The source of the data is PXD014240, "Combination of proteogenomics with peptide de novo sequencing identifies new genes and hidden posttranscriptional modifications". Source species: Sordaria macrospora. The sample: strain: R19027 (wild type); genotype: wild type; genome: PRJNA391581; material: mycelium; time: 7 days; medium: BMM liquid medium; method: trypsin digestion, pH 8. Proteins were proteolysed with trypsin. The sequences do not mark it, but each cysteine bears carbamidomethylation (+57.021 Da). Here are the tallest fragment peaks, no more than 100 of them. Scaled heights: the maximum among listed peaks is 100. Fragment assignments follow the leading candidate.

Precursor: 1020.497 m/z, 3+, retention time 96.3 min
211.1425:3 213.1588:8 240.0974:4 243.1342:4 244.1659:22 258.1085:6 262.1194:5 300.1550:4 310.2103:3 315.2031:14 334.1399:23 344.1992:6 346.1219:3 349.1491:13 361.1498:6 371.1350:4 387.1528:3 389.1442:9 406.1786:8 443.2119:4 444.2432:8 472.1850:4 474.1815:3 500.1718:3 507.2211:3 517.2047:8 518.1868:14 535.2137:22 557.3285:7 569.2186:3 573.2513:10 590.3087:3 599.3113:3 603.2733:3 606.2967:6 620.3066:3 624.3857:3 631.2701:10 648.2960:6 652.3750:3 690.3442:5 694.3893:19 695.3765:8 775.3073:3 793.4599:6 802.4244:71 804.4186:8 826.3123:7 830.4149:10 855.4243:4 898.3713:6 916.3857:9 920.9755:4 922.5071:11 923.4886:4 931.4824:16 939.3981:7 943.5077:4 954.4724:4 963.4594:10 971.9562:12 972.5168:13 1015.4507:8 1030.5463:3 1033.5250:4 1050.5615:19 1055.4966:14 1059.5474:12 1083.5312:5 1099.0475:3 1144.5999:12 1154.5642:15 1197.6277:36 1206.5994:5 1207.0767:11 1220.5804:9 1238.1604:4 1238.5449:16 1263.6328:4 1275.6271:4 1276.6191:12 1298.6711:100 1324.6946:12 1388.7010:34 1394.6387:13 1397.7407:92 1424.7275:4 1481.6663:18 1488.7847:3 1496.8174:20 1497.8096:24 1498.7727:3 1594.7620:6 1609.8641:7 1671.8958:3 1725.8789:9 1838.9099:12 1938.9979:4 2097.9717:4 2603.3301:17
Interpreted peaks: 244.1659 = y2 +PK, 315.2031 = y3 +A, 444.2432 = y4 +E, 557.3285 = y5 +L, 694.3893 = y6 +H, 793.4599 = y7 +V, 922.5071 = y8 +E, 1050.5615 = y9 +Q, 1197.6277 = y10 +F, 599.3113 = y10(2+), 1298.6711 = y11 +T, 1397.7407 = y12 +V, 1496.8174 = y13 +V, 1609.8641 = y14 +L, 1938.9979 = y17 +VDD, 1206.5994 = y21(2+), 349.1491 = b3 +SNF, 406.1786 = b4 +G, 535.2137 = b5 +E, 648.2960 = b6 +I, 1033.5250 = y9-17, 590.3087 = y10-18(2+), 1154.5642 = y20-17(2+), 389.1442 = b4-17, 517.2047 = b5-18, 518.1868 = b5-17, 631.2701 = b6-17, 507.2211 = a5, 620.3066 = a6, 213.1588 = internal LV, 240.0974 = internal EQ-18, 243.1342 = internal EI, 258.1085 = internal EQ, 262.1194 = internal NF, 300.1550 = internal GEI, 334.1399 = internal FGE, 346.1219 = internal SEE, 387.1528 = internal EEQ, 443.2119 = internal VDDL, 474.1815 = internal SEEQ, 1497.8096 = y13+i
Proposed sequence: SNFGEISEEQVDDLVVTFQEVHLEAPK
Estimated confidence: 99%
Molecular formula: C135H207N33O48; Monoisotopic mass: 3058.4771 Da; Share of listed intensity explained: 53%; From protein: DNA polymerase V (SMACR_05973, A0A8S8ZY59); Order taken from the database: S1-F3, S7-Q10, V11-D13, P26-K27